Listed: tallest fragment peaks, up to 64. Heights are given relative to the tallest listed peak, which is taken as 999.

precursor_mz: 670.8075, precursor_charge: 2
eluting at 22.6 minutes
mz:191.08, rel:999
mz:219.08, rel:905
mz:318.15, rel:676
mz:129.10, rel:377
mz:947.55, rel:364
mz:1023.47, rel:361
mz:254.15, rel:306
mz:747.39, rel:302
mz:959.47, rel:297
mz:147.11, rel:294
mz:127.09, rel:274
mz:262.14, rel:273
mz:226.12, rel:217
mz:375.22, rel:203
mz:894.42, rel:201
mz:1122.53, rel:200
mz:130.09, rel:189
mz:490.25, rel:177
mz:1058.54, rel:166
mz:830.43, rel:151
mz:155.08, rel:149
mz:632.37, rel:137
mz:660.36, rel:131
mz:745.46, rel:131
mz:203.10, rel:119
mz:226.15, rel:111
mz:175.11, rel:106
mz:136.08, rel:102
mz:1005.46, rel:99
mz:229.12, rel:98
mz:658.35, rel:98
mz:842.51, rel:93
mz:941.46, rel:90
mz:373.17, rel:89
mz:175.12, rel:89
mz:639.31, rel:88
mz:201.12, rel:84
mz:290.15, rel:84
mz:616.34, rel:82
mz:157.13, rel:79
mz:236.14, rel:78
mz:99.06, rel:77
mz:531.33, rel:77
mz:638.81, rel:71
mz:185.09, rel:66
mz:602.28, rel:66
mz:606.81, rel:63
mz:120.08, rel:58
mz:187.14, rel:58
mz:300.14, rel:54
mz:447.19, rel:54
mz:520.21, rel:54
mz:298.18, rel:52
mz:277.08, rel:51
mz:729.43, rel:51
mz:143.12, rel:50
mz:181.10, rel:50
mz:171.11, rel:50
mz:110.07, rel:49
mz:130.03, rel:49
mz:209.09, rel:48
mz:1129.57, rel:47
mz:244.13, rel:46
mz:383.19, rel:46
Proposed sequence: M(+15.99)AVEM(+15.99)SGLDLDK
Est. probability: 99%
Competing matches: none in contention
Chemical formula: C54H93N13O22S2; Precursor error: +0.4 ppm; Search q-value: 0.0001; Protein: 3-oxoacyl-[acyl-carrier-protein] synthase 2 (Cthe_0932, A3DDY7); Protein positions: 83-94; Species: Acetivibrio thermocellus; Observed mass: 1339.600 Da
Peak identities:
| m/z | ion |
|---|---|
| 129.10 | y1-H2O |
| 130.09 | y1-NH3 |
| 143.12 | AV-CO internal |
| 147.11 | y1 |
| 155.08 | b2-CH4SO |
| 171.11 | AV internal |
| 191.08 | a2 |
| 201.12 | VE-CO internal |
| 219.08 | b2 |
| 229.12 | VE internal |
| 244.13 | y2-H2O |
| 254.15 | b3-CH4SO |
| 262.14 | y2 |
| 277.08 | EM(+15.99) internal |
| 290.15 | a3 |
| 300.14 | b3-H2O |
| 318.15 | b3 |
| 373.17 | SGLD internal |
| 375.22 | y3 |
| 383.19 | b4-CH4SO |
| 447.19 | b4 |
| 490.25 | y4 |
| 638.81 | prec-CH4SO++ |
| 639.31 | prec-CH4SO++ M+1 |
| 660.36 | y6 |
| 747.39 | y7 |
| 830.43 | y8-CH4SO |
| 894.42 | y8 |
| 959.47 | y9-CH4SO |
| 1005.46 | y9-H2O |
| 1023.47 | y9 |
| 1058.54 | y10-CH4SO |
| 1122.53 | y10 |
| 1129.57 | y11-CH4SO |

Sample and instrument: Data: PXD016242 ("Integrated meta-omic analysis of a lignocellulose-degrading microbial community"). Conditions of this sample: organism: SEM1b microbial consortium (Ruminiclostridium thermocellum, Coprothermobacter proteolyticus, Methanothermobacter thermautotrophicus and others); material: cells from culture; medium: spruce cellulose medium; time: 23 h. The protease used was trypsin. Fragmentation was carried out by HCD, with Q Exactive as the instrument.